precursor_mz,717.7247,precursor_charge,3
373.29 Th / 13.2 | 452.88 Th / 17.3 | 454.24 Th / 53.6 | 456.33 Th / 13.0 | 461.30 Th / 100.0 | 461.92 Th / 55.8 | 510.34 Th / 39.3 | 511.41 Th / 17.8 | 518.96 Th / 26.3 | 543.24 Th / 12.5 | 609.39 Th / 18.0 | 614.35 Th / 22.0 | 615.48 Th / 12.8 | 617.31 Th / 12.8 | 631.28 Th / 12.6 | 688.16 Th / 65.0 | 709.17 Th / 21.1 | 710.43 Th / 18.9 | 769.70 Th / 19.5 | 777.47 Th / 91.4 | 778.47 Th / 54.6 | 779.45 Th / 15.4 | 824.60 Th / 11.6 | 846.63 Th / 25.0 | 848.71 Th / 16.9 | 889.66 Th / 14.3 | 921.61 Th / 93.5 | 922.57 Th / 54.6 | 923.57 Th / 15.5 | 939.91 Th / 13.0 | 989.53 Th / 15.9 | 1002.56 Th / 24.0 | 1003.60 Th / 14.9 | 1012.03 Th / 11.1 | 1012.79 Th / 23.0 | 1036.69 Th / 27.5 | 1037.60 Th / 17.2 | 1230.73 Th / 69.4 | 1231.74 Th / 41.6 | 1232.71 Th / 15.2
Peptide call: KDVLSAYPQLDPNTVHVVR
Certainty: 0.99
Competing matches: none in contention
Modified residues: none; Formula: C96H155N27O29; Calculated monoisotopic mass: 2150.1484 Da; Mass error: +1.8 ppm; Intensity explained: 75%; Neutral mass: 2150.152 Da; Stretches of unproven order: D2-L4, P8-Q9, V18-R19
Interpreted peaks: y8++ 461.30 | y8+ 921.61 | b7+ 777.47 | b11+ 1230.73 | y12++ 688.16 | y8+ isotope 922.57 | b7+ isotope 778.47 | b11+ isotope 1231.74 | y4+ 510.34 | y9+ 1036.69 | y9++ 518.96 | b9+ 1002.56 | b6+ 614.35 | y13++ 769.70 | y6+ 710.43 | y5+ 609.39 | y4+ isotope 511.41 | y9+ isotope 1037.60 | y15++ 848.71 | b9+ isotope 1003.60 | y3+ 373.29 | b4+ 456.33 | b17++ 939.91 | b5+ 543.24 | y7+ 824.60 | y18++ 1012.03

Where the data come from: Species: Cutibacterium granulosum DSM 20700. Proteins were digested with trypsin. Instrument: Orbitrap Fusion Lumos; fragmentation: CID. Fragment m/z values are accurate only to about 0.5.